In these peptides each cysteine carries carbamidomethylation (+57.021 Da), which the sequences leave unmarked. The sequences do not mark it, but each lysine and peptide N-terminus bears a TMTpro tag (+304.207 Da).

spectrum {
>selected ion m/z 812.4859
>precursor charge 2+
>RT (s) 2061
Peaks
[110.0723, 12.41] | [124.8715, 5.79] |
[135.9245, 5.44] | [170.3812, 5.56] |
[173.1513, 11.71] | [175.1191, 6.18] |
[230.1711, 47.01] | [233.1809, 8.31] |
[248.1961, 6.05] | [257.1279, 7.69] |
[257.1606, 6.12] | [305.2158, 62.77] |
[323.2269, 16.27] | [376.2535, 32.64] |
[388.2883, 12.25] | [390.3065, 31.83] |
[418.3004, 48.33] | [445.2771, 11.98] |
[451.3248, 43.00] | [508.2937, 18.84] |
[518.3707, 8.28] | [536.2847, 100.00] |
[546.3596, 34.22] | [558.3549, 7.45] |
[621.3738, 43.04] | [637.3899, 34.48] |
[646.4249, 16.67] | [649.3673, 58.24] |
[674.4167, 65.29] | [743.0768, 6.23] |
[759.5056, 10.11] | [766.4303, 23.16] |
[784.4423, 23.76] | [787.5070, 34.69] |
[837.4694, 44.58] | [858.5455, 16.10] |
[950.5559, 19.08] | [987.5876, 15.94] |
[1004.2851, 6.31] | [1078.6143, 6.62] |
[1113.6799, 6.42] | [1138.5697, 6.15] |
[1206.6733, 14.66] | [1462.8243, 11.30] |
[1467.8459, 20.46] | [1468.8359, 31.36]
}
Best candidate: IQQIAEGEK (0.99)
Modifications: only the fixed ones
Calculated monoisotopic mass: 1622.9489 Da
Error: +5.2 ppm
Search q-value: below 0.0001
Protein's organism: Mus musculus
Observed mass: 1622.957 Da
Order taken from the database: G7-E8
Peak assignments: 257.1279 = internal QQ, 305.2158 = whole tag, 390.3065 = a1, 418.3004 = b1, 451.3248 = y1, 518.3707 = a2, 546.3596 = b2, 637.3899 = y3, 646.4249 = a3, 674.4167 = b3, 759.5056 = a4, 766.4303 = y4, 787.5070 = b4, 837.4694 = y5, 858.5455 = b5, 950.5559 = y6, 987.5876 = b6, 1078.6143 = y7, 1206.6733 = y8

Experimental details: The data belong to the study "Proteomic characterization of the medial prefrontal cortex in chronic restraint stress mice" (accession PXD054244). Source organism: Mus musculus. Sample details: material: medial prefrontal cortex. The peptides result from digestion with trypsin. Instrument: Orbitrap Fusion Lumos.